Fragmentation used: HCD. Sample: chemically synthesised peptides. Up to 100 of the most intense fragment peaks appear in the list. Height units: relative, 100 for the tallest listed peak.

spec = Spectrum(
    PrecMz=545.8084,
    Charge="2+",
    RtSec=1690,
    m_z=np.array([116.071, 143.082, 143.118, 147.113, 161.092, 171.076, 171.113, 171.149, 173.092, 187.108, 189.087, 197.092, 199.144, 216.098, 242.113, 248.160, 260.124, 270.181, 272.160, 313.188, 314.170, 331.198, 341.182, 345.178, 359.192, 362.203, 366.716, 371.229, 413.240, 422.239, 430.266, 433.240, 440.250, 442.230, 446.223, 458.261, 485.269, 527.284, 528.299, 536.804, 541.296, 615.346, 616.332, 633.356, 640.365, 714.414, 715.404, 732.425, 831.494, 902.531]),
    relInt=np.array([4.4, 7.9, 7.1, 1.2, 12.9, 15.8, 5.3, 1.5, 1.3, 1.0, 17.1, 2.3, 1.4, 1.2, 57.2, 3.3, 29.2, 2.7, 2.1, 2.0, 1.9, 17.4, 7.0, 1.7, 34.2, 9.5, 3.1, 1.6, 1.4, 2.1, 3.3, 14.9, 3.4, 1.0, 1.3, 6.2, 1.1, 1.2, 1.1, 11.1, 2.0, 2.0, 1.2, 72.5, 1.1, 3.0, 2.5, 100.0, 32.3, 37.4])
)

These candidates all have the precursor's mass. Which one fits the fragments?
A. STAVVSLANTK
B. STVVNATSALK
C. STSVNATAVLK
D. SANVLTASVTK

The answer is STAVVSLANTK, option A. Matches (b and y ions) = 13 for A, 3 for B, 3 for C and 3 for D.

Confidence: very strong
Peak assignments:
y1 +K 147.11
y2 +T 248.16
y3 +N 362.20
y4 +A 433.24
y6 +SL 633.36
y7 +V 732.43
y7++ 366.72
y8 +V 831.49
y9 +A 902.53
b2 +ST 189.09
b3 +A 260.12
b4 +V 359.19
b5 +V 458.26
y3-NH3 345.18
y6-H2O 615.35
y6-NH3 616.33
y7-H2O 714.41
y7-NH3 715.40
b2-H2O 171.08
b3-H2O 242.11
b4-H2O 341.18
b5-H2O 440.25
b6-H2O 527.28
b7-H2O 640.37
a2 161.09
a4 331.20
a5 430.27
precursor-H2O++ 536.80
int. AV-CO 143.12
int. AV 171.11
int. VV-CO 171.15
int. TA 173.09
int. VS 187.11
int. VV 199.14
int. NT 216.10
int. AVV 270.18
int. TAV 272.16
int. TAVV 371.23